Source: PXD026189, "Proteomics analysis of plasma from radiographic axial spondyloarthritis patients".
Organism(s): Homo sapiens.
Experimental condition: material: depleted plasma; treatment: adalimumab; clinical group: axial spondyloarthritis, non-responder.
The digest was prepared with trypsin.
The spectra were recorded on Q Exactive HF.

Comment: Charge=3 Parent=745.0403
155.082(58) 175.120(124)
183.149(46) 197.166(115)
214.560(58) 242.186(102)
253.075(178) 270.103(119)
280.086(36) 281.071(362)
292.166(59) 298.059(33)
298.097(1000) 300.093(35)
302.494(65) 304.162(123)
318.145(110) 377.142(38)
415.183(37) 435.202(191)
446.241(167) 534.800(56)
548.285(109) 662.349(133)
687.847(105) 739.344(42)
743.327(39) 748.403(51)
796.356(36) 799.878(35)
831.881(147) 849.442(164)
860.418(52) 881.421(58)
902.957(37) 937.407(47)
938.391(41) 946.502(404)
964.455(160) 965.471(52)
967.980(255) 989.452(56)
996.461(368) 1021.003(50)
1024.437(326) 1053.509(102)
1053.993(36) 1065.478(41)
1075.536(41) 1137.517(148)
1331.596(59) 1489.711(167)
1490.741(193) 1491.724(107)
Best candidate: KITEVALM(ox)GHLSC(cam)DTKEER
Confidence in the match: very strong
Alternative assignments: n/a
Chemical formula: C92H157N27O33S2 | Explained intensity: 27% | Backbone bonds with an ion: 11 of 18 | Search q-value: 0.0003 | Residues the ladder does not order: K1-I2, T3-E4, L7-M8, G9-H10, C13-D14, T15-E17
Labelled peaks:
ion	m/z
y(1)	175.12
b(2)	242.19
y(2)	304.16
y(5)	662.35
y(13)++	796.36
y(14)-CH4SO++	799.88
y(14)++	831.88
y(15)++	881.42
y(7)	937.41
b(17)++	965.47
y(17)++	996.46
b(18)-H2O++	1021.00
y(8)	1024.44
y(9)	1137.52
y(11)	1331.60
Likely co-fragmented peptide: C(cam)HPGYKPTTDEPTTVIC(cam)QK, 3+, precursor 744.69. Ions: b(2) 298.10, y(3) 435.20, y(4) 548.29, b(6) 743.33, y(6) 748.40, y(8) 946.50, y(13) 1489.71